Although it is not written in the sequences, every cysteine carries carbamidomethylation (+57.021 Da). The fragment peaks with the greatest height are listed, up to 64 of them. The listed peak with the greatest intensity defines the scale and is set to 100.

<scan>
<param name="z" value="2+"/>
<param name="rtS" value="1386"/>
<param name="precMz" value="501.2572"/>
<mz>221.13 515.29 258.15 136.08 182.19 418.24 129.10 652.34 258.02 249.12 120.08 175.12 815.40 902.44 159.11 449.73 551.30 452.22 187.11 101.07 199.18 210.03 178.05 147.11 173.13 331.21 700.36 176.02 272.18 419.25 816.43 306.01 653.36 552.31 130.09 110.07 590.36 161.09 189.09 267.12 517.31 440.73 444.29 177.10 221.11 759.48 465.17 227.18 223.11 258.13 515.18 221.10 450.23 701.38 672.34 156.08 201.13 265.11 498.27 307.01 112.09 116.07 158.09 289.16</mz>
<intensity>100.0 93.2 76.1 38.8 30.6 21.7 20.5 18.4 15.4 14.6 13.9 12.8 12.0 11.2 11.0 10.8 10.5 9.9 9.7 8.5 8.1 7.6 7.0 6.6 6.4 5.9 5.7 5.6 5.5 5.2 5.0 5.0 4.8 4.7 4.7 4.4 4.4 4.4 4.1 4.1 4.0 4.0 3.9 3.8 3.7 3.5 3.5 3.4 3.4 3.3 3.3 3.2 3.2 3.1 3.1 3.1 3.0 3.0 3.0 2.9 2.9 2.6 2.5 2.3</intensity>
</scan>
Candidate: VSYTVYNR
Est. probability: 0.99
Chemical formula: C45H68N12O14
Matched intensity: 20%
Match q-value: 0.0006
Protein match: Autophagy-related protein 13 (Atg13, Q91YI1)
Residues: 113-120
Species: Mus musculus
Neutral mass: 1000.500 Da
Ion assignments:
y1	175.12
y2	289.16
y3	452.22
y4	551.30
y5	652.34
y6	815.40
y7	902.44
b2	187.11
y1-NH3	158.09
a2	159.11
imm. R-NH3	112.09
imm. Y	136.08

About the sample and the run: The specimen is from Mus musculus. Conditions of this sample: extract: Ror2 immunoprecipitation; treatment: vehicle; method: nanoLC-MS/MS, Q Exactive, data-dependent HCD. The proteins were cleaved with trypsin.